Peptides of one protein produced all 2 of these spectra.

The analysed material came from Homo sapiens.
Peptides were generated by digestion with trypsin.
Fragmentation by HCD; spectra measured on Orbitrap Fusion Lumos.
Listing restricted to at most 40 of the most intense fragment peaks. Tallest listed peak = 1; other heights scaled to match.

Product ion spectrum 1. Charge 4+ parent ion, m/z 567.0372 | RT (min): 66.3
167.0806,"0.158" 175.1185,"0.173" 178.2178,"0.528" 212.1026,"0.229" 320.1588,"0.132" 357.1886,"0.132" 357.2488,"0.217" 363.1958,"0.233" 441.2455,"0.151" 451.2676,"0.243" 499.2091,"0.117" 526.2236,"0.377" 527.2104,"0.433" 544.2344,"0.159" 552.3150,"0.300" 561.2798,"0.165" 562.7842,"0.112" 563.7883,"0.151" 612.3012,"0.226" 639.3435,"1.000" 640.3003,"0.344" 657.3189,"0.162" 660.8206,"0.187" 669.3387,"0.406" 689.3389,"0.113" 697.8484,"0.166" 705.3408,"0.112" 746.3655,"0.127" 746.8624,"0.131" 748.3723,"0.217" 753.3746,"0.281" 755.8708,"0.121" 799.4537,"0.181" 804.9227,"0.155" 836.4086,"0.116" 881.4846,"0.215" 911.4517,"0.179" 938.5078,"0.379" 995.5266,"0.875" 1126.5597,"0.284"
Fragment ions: 175.1185: y1 | 451.2676: y3 | 552.3150: y4 | 639.3435: y5 | 881.4846: y6 | 441.2455: y6^2 | 938.5078: y7 | 995.5266: y8 | 1126.5597: y9 | 563.7883: y9^2 | 669.3387: y11^2 | 697.8484: y12^2 | 748.3723: y13^2 | 804.9227: y14^2 | 544.2344: b4 | 657.3189: b5 | 612.3012: y10-NH3^2 | 660.8206: y11-NH3^2 | 689.3389: y12-NH3^2 | 526.2236: b4-H2O | 527.2104: b4-NH3 | 640.3003: b5-NH3 | 320.1588: b5-H2O^2 | 753.3746: b6-NH3 | 911.4517: b8-NH3 | 561.2798: b10-H2O^2 | 562.7842: precursor-NH3^4 | 212.1026: int. PN | 357.1886: int. GGK[+114.0429]
Hits:
  QMFHIITGPNMGGK[+114.0429]STYIR, confident

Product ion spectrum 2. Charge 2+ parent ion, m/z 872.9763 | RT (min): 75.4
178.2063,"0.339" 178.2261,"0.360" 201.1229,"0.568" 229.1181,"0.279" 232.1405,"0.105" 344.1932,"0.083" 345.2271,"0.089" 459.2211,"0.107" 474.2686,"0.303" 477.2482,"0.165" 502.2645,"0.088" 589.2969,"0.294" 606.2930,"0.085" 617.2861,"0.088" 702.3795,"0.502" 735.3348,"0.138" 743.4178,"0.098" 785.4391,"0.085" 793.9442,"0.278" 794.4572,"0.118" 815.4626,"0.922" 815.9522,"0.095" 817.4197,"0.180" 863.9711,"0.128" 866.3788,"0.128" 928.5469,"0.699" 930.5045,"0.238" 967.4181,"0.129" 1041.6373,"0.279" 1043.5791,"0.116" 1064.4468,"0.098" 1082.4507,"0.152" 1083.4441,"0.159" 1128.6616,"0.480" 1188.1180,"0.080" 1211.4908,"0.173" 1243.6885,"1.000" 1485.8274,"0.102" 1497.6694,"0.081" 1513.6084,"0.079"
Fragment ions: 232.1405: y2 | 345.2271: y3 | 474.2686: y4 | 589.2969: y5 | 702.3795: y6 | 815.4626: y7 | 928.5469: y8 | 1041.6373: y9 | 1128.6616: y10 | 1243.6885: y11 | 1485.8274: y12 | 743.4178: y12^2 | 793.9442: y13^2 | 502.2645: b4 | 617.2861: b5 | 817.4197: b7 | 930.5045: b8 | 1043.5791: b9 | 785.4391: y13-NH3^2 | 863.9711: precursor-H2O^2 | 201.1229: int. SL | 229.1181: int. ID | 344.1932: int. TK[+114.0429] | 459.2211: int. TK[+114.0429]D
Hits:
  SATK[+114.0429]DSLIIIDELGR, confident

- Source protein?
  DNA mismatch repair protein Msh2 (MSH2, P43246).

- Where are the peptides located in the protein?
  QMFHIITGPNMGGKSTYIR (662-680), SATKDSLIIIDELGR (738-752).

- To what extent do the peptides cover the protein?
  They cover 34 of 934 residues (4%).